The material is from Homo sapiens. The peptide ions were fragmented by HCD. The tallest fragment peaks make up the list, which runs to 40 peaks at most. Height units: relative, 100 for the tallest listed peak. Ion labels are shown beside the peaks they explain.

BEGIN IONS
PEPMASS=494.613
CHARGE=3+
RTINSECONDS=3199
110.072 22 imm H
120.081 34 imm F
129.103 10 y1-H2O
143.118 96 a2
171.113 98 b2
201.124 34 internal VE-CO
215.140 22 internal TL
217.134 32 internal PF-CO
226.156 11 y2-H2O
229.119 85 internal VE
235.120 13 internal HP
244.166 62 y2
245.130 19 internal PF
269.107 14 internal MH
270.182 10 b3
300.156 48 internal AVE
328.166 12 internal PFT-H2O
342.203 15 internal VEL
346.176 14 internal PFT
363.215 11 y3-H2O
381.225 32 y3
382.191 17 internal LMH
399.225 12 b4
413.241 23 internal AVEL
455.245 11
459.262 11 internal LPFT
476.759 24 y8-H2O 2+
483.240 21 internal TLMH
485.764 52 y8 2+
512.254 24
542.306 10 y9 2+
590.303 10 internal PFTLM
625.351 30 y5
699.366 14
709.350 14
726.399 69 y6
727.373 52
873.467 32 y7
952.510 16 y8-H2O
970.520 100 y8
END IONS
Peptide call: VAVELPFTLMHPK
Assignment confidence: confident, 99%
Calculated mass: 1480.8112 Da